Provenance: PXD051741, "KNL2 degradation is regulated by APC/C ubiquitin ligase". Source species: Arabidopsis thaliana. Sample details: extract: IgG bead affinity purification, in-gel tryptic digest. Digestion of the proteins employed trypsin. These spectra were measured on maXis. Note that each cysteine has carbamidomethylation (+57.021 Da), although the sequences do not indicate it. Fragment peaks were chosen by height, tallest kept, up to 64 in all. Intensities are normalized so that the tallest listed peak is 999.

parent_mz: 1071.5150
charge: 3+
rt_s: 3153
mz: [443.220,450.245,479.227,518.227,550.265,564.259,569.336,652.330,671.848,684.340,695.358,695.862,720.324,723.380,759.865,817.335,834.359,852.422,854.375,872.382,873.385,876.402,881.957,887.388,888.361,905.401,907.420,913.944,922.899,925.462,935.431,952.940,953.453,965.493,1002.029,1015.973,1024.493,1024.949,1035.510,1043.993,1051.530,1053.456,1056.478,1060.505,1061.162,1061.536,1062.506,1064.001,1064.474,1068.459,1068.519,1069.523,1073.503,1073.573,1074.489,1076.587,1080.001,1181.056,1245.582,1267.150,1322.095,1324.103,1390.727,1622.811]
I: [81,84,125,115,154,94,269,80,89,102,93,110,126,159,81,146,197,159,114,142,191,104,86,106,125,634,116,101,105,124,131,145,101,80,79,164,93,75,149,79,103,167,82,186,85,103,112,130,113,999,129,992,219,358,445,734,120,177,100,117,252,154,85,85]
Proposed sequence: RLEGIPM[+15.9949]M[+15.9949]VQGVYSDDPQAQLEATTQFR - highly likely
Modifications: oxidation on M7 and oxidation on M8
Precursor error: -1.4 ppm
Observed mass: 3211.523 Da
Peak identities:
  569.336 b5
  1060.505 b19++
  1181.056 b21++
  1015.973 b18-H2O++
  852.422 y7
  723.380 y6
  935.431 y16++
  1068.519 y19-H2O++
  695.862 y12++ isotope
  1245.582 b22++
  695.358 y12++
  450.245 y3
  965.493 y8
  652.330 y5